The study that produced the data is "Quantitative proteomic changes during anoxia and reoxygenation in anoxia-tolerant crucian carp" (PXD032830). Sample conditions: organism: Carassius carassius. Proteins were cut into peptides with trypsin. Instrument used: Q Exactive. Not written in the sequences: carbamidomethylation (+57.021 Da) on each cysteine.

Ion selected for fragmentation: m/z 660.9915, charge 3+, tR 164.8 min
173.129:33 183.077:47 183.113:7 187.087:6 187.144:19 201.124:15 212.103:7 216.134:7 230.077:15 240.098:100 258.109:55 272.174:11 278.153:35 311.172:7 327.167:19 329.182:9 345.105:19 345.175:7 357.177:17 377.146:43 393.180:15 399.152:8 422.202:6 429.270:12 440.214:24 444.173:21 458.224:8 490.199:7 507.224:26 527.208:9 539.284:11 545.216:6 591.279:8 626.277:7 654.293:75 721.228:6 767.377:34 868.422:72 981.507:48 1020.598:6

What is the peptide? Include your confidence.
(ac)-ASGVTVDDNVLTIFNDMK - confident, 99%

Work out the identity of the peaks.
173.13: VT-CO internal, 183.08: b2-H2O+, 183.11: VT-H2O internal, 201.12: VT internal, 230.08: DN internal, 240.10: b3-H2O+, 258.11: b3+, 278.15: y2+, 329.18: a4+, 345.11: DDN internal, 345.18: SGVT internal, 357.18: b4+, 377.15: FND internal, 393.18: y3+, 440.21: b5-H2O+, 444.17: VDDN internal, 458.22: b5+, 490.20: y4-NH3+, 507.22: y4+, 539.28: b6-H2O+, 654.29: y5+, 767.38: y6+, 868.42: y7+, 981.51: y8+

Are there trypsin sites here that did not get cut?
None.

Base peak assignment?
m/z: 240.098 | Ion: b3-H2O+ | Description: the first 3 residues (ASG), charge 1+ after loss of water

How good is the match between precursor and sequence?
The m/z should be 660.9909 in theory, so the error is +0.8 ppm.

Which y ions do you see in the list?
y2, y3, y4, y5, y6, y7 and y8.